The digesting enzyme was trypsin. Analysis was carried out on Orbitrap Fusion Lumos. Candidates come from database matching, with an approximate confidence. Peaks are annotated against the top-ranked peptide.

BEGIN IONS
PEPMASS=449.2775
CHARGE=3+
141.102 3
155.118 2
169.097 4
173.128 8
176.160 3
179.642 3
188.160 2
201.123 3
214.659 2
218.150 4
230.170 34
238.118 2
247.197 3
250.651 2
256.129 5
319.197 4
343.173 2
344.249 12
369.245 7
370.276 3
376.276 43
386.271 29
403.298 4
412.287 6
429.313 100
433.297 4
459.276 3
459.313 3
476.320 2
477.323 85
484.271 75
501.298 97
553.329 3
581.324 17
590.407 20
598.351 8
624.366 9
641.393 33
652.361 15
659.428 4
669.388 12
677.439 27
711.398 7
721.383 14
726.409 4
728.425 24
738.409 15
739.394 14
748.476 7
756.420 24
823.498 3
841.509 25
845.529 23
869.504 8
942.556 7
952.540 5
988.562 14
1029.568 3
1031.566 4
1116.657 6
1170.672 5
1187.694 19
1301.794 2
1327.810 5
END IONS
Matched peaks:
internal PA-CO	141.102
internal PA	169.097
internal SL-CO	173.128
internal SL	201.123
cleaved tag	230.170
internal PAS-H2O	238.118
internal PAS	256.129
y_1	376.276
b_1	386.271
y_2-H2O	459.313
y_2	477.323
b_2-NH3	484.271
b_2	501.298
b_3-NH3	581.324
y_3	590.407
b_3	598.351
a_4	641.393
b_4-NH3	652.361
y_4-H2O	659.428
b_4	669.388
y_4	677.439
a_5	728.425
b_5-H2O	738.409
b_5-NH3	739.394
y_5	748.476
b_5	756.420
a_6	841.509
y_6	845.529
b_6	869.504
b_7-H2O	952.540
Top candidate: [TMT6plex]-RDPASLTK[TMT6plex]
Certainty: 99%
Formula: C53[13C]8H106N14[15N]2O17; Precursor error: -1.8 ppm; Share of listed intensity explained: 71%; Precursor neutral mass: 1344.811 Da; Order not fixed by the main ion series: none